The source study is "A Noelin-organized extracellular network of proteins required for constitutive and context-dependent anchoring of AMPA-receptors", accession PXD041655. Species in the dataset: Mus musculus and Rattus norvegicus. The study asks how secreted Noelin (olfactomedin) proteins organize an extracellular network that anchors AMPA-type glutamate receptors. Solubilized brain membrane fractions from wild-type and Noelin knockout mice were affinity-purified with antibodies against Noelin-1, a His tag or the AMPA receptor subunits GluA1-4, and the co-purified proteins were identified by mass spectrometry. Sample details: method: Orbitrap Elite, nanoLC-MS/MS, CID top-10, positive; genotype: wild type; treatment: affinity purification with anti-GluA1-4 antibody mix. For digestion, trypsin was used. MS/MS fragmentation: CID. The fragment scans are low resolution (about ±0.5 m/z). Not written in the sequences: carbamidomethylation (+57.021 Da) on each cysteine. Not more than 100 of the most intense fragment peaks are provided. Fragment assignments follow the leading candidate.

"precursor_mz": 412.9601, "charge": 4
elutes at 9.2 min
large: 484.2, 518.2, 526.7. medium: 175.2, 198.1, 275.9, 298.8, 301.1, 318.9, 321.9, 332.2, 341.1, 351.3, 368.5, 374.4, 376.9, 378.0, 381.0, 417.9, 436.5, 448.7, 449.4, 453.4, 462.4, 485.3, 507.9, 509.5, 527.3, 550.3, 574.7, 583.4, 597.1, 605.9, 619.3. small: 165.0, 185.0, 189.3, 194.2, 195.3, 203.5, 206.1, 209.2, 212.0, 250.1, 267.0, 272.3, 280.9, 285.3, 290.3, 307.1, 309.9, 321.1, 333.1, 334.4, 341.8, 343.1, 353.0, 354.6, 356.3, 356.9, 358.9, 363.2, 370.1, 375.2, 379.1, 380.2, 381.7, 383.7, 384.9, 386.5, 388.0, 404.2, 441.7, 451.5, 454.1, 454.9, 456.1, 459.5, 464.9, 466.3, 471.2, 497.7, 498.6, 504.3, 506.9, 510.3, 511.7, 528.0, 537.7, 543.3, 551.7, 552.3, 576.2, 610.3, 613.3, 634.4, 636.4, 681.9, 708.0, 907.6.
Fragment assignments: {"175.2": "y1 +R", "484.2": "y4 +AHT", "449.4": "y8^2", "507.9": "y13^3", "285.3": "b2 +KR", "376.9": "b6^2", "462.4": "b8^2 +GN", "526.7": "b9^2 +E", "583.4": "b10^2 +I", "453.4": "b8-18^2", "275.9": "b4^2 or y2", "550.3": "b4 or y10^2", "619.3": "b5-18 or b11^2", "485.3": "y4 iso1"}
Putative peptide: KRHQSDGNEIAHTR
How sure: near certain
Modifications: none; Mass error: -4.6 ppm; Intensity explained: 34%; Backbone bonds with an ion: 7 of 13; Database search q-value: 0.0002; Measured neutral mass: 1647.811 Da; Order not shown by the fragments: H3-D6, G7-N8, A11-T13